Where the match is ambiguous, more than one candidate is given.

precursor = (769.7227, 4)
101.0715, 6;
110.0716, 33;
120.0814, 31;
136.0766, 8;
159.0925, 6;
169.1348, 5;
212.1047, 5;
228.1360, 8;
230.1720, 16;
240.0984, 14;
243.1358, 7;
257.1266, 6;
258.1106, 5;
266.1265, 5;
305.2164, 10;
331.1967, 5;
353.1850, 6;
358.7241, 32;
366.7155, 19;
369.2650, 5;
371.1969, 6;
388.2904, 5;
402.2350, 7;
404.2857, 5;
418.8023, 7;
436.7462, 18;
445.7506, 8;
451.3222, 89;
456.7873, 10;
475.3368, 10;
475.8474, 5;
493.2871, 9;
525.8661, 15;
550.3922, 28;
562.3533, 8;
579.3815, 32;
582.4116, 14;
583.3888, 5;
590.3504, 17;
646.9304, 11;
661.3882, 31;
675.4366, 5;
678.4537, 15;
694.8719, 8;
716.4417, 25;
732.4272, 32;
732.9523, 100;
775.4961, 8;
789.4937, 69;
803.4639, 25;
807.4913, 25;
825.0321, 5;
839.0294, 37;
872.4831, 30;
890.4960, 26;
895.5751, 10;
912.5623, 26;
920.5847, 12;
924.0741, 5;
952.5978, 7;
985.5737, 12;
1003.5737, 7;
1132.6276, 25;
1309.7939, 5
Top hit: (+304.21)-K(+304.21)VLTLEGDLVLGGLFPVHQK(+304.21)
Estimated probability: 90%
PTMs: a TMTpro tag on the N-terminus, a TMTpro tag on K1 and a TMTpro tag on K20
Molecular formula: C125[13C]21H242N28[15N]6O36
Cleavages seen: 17 of 19
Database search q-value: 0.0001
From protein: Metabotropic glutamate receptor 2 (Grm2, Q14BI2)
Residues: 24-43
Taxon: Mus musculus
Neutral mass: 3074.862 Da
Assignments: 451.3222 (y1 +K(+304.21)), 579.3815 (y2 +Q), 716.4417 (y3 +H), 358.7241 (y3^2), 912.5623 (y5 +PV), 456.7873 (y5^2), 369.2650 (b1^2 +(+304.21)-K(+304.21)), 418.8023 (b2^2 +V), 475.3368 (b3^2 +L), 525.8661 (b4^2 +T), 582.4116 (b5^2 +L), 646.9304 (b6^2 +E), 675.4366 (b7^2 +G), 732.9523 (b8^2 +D), 789.4937 (b9^2 +L), 839.0294 (b10^2 +V), 895.5751 (b11^2 +L), 924.0741 (b12^2 +G), 952.5978 (b13^2 +G), 562.3533 (y2-NH3), 228.1360 (internal LGG), 243.1358 (internal LE), 266.1265 (internal HQ), 101.0715 (immonium Q), 110.0716 (immonium H), 120.0814 (immonium F), 305.2164 (cleaved tag)
Another precursor seems to contribute: (+304.21)-VADAAASLEQQLEQVK(+304.21) (3+, m/z 770.11): 550.3922 (y2), 590.3504 (b3), 661.3882 (b4), 678.4537 (y3), 732.4272 (b5), 803.4639 (b6), 807.4913 (y4), 890.4960 (b7), 920.5847 (y5), 1003.5737 (b8), 1132.6276 (b9)

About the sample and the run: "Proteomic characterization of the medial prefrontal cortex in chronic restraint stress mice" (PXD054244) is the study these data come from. Sampled organism(s): Mus musculus. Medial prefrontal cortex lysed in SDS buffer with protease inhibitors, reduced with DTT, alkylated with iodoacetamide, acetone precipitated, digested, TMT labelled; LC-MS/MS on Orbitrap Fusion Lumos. Sample conditions: material: medial prefrontal cortex. Proteins were cut into peptides with trypsin. The instrument was Orbitrap Fusion Lumos.